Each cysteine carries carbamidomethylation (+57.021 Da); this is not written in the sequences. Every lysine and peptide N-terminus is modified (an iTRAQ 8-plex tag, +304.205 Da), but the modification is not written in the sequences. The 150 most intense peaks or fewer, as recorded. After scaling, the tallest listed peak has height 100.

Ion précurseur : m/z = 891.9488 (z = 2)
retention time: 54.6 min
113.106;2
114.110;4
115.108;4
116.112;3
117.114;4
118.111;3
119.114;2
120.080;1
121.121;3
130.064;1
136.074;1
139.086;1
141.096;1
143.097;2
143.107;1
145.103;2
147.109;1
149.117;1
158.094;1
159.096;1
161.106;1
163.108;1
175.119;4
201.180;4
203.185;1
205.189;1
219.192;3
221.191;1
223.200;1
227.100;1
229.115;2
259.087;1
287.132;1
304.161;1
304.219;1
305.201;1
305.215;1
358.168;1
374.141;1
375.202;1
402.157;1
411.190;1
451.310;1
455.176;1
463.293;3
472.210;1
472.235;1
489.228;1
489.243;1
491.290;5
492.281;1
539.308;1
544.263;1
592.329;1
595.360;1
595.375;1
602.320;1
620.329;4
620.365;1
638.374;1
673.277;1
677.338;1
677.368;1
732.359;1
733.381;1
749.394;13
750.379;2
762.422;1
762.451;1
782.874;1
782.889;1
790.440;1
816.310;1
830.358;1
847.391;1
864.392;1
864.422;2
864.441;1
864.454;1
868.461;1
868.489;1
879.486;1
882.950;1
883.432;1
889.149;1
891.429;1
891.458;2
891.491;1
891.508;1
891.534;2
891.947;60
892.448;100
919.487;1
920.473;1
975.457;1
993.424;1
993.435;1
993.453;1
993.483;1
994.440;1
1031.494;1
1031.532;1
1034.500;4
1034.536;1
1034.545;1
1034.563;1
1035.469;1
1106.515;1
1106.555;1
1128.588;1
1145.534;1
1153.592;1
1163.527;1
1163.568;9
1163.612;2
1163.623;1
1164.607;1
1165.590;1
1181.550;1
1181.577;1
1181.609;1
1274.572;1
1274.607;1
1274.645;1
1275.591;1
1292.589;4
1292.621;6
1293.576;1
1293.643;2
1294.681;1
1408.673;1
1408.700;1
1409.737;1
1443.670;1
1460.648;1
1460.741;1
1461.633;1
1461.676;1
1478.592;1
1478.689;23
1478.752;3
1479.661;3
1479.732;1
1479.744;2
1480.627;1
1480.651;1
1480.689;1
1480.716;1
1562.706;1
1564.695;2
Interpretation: WEGIEDFLNAER [almost certain]
Mods: only the fixed ones; Matched intensity: 69%; Order not fixed by the main ion series: none
Interpreted peaks: 113.106 is reporter; 114.110 is reporter; 115.108 is reporter; 116.112 is reporter; 117.114 is reporter; 118.111 is reporter; 119.114 is reporter; 121.121 is reporter; 158.094 is y(1)-NH3; 175.119 is y(1); 287.132 is y(2)-NH3; 304.161 is y(2); 305.215 is intact tag; 358.168 is y(3)-NH3; 375.202 is y(3); 463.293 is a(1); 472.210 is y(4)-NH3; 489.243 is y(4); 491.290 is b(1); 592.329 is a(2); 602.320 is y(5); 620.329 is b(2); 677.368 is b(3); 732.359 is y(6)-NH3; 749.394 is y(6); 790.440 is b(4); 847.391 is y(7)-NH3; 864.422 is y(7); 882.950 is precursor-H2O^2+; 883.432 is precursor-NH3^2+; 891.491 is a(5); 891.947 is precursor^2+; 892.448 is precursor^2+ isotope; 919.487 is b(5); 975.457 is y(8)-H2O; 993.453 is y(8); 1034.500 is b(6); 1106.555 is y(9); 1145.534 is y(10)-H2O; 1163.568 is y(10); 1181.577 is b(7); 1274.607 is y(11)-H2O; 1275.591 is y(11)-NH3; 1292.621 is y(11); 1294.681 is b(8); 1408.700 is b(9); 1479.732 is b(10)

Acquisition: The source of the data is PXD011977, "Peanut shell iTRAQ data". Organism: Arachis hypogaea. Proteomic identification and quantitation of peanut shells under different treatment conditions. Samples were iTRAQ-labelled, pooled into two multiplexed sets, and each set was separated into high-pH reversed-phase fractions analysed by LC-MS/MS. Conditions of this sample: run type: fraction series; material: shell; extract: high-pH reversed-phase peptide fraction; itraq channels: mixed treatment conditions. The protein sample was treated with trypsin for digestion. The mass spectrometer was TripleTOF 5600.